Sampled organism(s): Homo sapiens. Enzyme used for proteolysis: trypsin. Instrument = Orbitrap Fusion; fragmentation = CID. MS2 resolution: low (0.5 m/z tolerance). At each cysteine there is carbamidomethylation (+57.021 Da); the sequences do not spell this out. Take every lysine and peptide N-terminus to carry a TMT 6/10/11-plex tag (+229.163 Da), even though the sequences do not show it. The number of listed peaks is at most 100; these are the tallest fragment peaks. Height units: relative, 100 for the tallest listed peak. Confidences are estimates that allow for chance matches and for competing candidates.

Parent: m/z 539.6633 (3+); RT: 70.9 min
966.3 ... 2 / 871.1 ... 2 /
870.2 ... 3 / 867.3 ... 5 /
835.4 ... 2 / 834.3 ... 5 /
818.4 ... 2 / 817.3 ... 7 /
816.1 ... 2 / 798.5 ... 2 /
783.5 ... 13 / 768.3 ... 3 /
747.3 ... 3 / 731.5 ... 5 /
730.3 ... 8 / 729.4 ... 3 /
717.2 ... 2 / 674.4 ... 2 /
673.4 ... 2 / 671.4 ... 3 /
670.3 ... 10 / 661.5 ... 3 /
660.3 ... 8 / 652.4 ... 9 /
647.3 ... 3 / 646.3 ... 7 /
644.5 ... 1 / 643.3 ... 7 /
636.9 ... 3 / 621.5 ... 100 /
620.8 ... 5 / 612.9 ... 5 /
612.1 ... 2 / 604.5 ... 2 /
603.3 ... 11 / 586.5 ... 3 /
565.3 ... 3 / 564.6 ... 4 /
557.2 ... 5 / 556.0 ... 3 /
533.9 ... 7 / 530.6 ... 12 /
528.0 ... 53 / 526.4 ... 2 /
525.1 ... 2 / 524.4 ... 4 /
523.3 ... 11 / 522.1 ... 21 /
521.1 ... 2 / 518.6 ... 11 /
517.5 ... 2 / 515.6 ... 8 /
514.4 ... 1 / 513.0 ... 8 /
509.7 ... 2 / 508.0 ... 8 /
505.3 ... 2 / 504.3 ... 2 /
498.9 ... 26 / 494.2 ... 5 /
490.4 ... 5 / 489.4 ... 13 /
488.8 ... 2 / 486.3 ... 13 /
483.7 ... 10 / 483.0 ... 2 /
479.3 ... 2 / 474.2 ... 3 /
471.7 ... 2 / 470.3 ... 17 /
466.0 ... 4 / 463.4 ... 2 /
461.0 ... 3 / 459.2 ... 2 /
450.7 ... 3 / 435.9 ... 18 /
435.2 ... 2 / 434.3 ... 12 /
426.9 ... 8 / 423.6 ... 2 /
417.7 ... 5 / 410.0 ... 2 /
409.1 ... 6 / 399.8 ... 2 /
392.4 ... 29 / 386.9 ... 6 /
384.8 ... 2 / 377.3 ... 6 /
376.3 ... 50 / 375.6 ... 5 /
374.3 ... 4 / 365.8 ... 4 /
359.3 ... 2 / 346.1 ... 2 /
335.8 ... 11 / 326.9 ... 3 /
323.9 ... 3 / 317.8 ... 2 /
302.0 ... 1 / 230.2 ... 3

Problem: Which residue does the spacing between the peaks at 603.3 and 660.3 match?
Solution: It works out to 57.0, which fits glycine (G) (residue mass 57.0).

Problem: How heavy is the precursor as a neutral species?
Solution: The value is 1615.968 Da, the product of (m/z − 1.00728) and 3.

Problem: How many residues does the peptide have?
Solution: The peptide is 11 residues long.

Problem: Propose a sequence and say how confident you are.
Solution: AQQLLSSGNLK
Reliability: 99%

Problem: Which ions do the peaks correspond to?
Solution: 621.5 is b10²⁺, 376.3 is y1, 392.4 is b5²⁺, 498.9 is b8-H2O²⁺, 435.9 is b6²⁺, 470.3 is b7-H2O²⁺, 783.5 is b5, 489.4 is y2, 530.6 is y8²⁺, 603.3 is y3, 335.8 is b4²⁺, 670.3 is b4, 652.4 is b4-H2O, 660.3 is y4, 508.0 is b8²⁺, 426.9 is b6-H2O²⁺, 377.3 is y1 M+1, 490.4 is y2 M+1, 557.2 is b3, 671.4 is b4 M+1, 604.5 is y3 M+1

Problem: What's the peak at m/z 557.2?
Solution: m/z 557.2 is identified as b3, representing the first 3 residues (AQQ), charge 1+.